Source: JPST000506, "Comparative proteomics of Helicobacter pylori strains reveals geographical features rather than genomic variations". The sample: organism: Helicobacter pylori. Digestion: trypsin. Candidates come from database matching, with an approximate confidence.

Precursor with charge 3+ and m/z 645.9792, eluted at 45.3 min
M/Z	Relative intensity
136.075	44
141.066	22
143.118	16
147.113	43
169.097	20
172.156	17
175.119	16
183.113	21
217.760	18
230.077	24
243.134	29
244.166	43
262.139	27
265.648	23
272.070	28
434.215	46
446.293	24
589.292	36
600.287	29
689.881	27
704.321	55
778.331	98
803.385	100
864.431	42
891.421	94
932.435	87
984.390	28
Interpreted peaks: 136.075 [imm Y] | 147.113 [y1] | 230.077 [internal-ND] | 243.134 [internal-LE] | 262.139 [y2] | 434.215 [b3] | 589.292 [y6] | 600.287 [b5-H2O] | 704.321 [y7] | 778.331 [b6] | 803.385 [y8] | 891.421 [b7] | 932.435 [y9]
Proposed peptide: RYNPSC(+57.02)LLEVDGGVNDK [firm]
Monoisotopic mass: 1934.9156 Da; Error: +0.1 ppm; Intensity explained: 67%; Bonds covered: 9 of 16; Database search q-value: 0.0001; Order taken from the database: R1-N3, P4-C6, G12-N15